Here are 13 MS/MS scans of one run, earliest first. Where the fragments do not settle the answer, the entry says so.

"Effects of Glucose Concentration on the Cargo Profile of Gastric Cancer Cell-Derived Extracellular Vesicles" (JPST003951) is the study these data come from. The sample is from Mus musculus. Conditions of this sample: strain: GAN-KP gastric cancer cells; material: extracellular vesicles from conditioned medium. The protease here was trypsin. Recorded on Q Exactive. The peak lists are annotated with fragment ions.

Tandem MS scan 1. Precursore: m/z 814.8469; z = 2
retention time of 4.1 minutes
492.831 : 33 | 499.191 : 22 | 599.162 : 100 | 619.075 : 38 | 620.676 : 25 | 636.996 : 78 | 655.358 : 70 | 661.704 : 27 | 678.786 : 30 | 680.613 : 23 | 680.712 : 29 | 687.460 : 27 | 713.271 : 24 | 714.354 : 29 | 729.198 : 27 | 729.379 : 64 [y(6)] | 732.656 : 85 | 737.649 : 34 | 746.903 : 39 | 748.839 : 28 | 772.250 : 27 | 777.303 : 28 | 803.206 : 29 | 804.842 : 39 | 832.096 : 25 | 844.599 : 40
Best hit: C[+57.0215]PDC[+57.0215]THENPLETR
Certainty: low
Runners-up: none

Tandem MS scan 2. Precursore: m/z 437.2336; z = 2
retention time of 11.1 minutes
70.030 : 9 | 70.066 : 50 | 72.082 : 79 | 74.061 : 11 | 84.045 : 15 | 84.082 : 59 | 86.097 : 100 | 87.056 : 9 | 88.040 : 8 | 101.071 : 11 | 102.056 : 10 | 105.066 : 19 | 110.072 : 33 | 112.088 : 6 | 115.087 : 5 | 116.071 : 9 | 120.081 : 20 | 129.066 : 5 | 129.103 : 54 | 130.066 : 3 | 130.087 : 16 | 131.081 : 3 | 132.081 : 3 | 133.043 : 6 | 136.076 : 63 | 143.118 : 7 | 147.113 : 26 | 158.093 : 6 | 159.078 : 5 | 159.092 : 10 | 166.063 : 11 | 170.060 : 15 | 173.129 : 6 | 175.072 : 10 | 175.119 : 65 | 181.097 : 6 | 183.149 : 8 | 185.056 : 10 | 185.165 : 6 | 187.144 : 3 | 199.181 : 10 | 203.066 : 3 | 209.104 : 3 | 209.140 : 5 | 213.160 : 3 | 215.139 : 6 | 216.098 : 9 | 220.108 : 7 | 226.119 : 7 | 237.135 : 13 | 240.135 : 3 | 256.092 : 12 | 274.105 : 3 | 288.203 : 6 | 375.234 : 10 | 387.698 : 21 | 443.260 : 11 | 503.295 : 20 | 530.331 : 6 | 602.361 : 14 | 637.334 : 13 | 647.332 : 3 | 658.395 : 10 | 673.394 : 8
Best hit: no reliable match

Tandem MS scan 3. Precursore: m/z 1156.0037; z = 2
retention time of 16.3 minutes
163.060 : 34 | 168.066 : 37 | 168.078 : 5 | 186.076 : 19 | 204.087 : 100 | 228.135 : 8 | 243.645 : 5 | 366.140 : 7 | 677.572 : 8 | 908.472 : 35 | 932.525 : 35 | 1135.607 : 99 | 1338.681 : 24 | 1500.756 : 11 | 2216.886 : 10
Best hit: unknown

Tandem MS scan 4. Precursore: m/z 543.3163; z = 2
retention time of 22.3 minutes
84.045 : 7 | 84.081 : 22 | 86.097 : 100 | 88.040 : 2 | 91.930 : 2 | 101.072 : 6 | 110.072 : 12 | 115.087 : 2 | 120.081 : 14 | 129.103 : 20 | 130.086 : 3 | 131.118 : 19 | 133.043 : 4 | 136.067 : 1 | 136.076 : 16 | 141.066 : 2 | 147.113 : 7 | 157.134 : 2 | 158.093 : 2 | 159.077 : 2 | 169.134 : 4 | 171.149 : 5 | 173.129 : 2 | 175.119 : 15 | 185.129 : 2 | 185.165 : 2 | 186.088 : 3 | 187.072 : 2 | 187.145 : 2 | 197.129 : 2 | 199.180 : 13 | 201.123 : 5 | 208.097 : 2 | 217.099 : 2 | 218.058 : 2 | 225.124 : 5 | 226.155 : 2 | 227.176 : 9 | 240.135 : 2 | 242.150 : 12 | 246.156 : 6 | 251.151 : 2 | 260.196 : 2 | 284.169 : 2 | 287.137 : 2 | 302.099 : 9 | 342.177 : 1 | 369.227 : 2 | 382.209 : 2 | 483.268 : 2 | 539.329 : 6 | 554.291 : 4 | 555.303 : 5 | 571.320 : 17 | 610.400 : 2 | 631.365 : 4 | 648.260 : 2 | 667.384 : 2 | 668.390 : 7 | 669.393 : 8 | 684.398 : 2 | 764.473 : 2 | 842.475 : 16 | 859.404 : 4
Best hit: unassigned

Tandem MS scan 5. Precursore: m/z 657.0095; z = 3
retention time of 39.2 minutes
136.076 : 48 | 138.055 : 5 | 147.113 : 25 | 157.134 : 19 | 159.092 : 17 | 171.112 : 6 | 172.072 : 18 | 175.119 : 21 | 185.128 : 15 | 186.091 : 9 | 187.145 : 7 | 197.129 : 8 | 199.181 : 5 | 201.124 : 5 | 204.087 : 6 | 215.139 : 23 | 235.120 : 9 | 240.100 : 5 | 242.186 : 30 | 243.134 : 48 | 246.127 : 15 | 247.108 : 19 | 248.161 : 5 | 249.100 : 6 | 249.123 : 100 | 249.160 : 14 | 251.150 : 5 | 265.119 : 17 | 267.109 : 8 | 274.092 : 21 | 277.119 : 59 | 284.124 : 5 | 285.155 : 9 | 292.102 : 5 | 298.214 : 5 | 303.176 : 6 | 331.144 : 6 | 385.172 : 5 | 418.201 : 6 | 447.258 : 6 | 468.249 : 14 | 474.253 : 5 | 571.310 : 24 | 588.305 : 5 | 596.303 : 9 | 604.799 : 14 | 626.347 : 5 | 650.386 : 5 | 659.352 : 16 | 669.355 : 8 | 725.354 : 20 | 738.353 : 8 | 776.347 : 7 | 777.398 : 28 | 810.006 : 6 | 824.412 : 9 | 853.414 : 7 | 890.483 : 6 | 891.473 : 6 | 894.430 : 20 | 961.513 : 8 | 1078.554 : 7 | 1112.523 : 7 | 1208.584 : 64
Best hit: none found

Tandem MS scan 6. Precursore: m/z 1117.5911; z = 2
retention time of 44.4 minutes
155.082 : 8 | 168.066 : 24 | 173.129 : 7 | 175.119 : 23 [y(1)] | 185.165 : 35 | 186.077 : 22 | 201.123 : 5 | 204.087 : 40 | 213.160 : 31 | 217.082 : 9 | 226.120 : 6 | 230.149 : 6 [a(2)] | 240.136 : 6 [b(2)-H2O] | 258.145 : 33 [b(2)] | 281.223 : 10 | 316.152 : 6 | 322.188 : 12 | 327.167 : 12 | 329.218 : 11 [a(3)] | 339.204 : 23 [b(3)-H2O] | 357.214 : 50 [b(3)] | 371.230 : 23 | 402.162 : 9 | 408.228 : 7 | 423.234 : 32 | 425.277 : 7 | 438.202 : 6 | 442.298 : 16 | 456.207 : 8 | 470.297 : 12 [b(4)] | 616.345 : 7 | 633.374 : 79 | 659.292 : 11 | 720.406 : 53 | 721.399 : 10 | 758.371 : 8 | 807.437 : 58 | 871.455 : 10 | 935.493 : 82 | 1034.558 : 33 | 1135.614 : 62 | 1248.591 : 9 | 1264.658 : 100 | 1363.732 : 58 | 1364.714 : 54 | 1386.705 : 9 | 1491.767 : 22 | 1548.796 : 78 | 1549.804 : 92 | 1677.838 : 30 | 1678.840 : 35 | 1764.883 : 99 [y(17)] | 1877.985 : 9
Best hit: KEVLPSTAPTGIPPETQESPR
Certainty: low
Runners-up: none

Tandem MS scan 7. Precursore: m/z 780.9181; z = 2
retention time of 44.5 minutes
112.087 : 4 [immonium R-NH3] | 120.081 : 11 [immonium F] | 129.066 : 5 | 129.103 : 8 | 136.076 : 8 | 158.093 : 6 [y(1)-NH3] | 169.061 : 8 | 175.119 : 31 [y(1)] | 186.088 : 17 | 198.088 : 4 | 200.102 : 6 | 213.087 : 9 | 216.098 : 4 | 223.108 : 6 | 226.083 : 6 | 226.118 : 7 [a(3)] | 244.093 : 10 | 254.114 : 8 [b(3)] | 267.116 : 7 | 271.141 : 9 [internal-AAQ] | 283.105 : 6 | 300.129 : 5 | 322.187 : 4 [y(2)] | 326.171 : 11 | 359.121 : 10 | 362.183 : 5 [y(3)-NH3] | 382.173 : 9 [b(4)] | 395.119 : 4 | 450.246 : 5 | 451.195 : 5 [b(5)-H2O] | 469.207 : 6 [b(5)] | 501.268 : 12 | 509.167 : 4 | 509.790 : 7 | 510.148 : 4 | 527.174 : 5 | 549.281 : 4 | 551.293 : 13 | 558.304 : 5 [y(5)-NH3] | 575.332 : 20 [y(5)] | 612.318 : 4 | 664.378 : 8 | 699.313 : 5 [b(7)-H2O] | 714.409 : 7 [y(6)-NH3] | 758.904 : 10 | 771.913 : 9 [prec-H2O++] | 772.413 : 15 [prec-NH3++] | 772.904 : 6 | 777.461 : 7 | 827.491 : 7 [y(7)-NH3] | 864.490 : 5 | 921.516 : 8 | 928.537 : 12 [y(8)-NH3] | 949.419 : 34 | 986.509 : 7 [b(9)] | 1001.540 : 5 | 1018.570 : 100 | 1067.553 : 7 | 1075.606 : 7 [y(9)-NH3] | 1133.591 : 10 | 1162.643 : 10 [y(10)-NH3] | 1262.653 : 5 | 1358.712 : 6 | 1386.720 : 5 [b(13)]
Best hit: [-17.0265]-QAAQSFTLRPVGFR
Certainty: fairly high
Runners-up: none

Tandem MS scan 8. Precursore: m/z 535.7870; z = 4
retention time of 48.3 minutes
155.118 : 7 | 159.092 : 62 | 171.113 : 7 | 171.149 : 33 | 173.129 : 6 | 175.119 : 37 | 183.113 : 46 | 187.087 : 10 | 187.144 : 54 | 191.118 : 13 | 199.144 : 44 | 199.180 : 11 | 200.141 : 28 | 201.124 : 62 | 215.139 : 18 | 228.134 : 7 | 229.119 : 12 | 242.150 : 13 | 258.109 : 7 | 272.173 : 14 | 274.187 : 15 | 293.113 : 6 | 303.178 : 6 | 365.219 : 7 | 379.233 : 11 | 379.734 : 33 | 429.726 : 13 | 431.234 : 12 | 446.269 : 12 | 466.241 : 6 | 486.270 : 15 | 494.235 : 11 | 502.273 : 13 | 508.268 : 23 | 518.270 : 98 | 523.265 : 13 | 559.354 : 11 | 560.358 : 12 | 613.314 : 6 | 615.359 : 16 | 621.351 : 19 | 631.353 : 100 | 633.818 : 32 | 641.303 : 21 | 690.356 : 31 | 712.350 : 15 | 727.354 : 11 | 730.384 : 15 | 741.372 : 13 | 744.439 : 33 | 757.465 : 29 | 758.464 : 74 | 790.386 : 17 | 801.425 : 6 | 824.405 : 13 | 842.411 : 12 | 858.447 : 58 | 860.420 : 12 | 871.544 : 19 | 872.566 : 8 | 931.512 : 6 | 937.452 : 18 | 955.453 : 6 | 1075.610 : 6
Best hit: no reliable match

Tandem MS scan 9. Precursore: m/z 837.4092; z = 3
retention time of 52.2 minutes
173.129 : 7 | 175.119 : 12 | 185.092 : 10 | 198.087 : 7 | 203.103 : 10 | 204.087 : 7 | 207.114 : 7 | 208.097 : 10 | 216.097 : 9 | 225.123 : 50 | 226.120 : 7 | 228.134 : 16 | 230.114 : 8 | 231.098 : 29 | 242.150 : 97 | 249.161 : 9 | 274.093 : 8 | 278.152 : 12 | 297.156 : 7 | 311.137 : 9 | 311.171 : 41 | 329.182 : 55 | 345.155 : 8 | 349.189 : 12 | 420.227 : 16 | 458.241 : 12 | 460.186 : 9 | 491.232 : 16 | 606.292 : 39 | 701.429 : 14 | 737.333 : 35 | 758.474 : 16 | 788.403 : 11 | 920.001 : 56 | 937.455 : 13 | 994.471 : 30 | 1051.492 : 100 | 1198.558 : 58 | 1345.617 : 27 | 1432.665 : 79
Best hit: no confident match

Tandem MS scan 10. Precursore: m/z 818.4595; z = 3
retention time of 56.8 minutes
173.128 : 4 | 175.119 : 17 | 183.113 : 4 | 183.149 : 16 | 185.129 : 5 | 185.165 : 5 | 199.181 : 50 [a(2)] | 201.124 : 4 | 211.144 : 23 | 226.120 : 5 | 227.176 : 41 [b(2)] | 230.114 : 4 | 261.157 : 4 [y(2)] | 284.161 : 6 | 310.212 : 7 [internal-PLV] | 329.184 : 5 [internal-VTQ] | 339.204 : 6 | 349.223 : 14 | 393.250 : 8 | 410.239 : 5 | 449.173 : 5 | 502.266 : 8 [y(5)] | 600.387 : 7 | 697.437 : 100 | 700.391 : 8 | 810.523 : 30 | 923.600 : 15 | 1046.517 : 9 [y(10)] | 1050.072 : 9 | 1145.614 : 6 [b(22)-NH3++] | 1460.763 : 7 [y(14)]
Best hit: LLEPLVTQVTTLVNTNSKGPSNK
Certainty: low
Runners-up: none

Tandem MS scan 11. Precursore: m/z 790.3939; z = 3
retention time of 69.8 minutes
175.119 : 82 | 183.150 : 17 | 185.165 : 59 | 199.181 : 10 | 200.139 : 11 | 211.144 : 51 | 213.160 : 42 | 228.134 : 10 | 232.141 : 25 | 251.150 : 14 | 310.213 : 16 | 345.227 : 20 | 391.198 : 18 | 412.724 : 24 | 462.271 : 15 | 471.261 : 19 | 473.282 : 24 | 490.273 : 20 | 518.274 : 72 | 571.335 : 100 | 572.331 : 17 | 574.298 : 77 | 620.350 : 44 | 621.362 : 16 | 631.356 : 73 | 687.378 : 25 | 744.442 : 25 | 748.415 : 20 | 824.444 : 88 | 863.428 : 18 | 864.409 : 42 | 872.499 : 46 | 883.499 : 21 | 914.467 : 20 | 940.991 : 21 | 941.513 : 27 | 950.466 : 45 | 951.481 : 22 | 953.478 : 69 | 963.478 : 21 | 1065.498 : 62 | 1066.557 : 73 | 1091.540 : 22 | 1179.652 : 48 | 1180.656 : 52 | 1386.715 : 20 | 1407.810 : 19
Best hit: unidentified

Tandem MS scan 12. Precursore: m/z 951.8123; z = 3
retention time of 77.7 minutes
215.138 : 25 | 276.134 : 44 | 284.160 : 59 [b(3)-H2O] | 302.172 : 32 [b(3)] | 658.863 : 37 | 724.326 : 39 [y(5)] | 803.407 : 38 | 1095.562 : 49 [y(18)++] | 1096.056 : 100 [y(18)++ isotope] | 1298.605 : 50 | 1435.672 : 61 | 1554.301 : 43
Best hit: TSIFQSPLGFLDLHTMLLDEYQER
Certainty: low
Runners-up: none

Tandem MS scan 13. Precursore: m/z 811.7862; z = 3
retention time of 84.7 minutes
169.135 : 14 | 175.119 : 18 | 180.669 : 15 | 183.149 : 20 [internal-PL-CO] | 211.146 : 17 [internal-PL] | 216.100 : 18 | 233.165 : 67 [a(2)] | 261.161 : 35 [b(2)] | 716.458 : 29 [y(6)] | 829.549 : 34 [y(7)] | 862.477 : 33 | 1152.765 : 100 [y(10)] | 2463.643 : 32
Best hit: FLESVEGNQNYPLLLLTLLEK
Certainty: low
Runners-up: none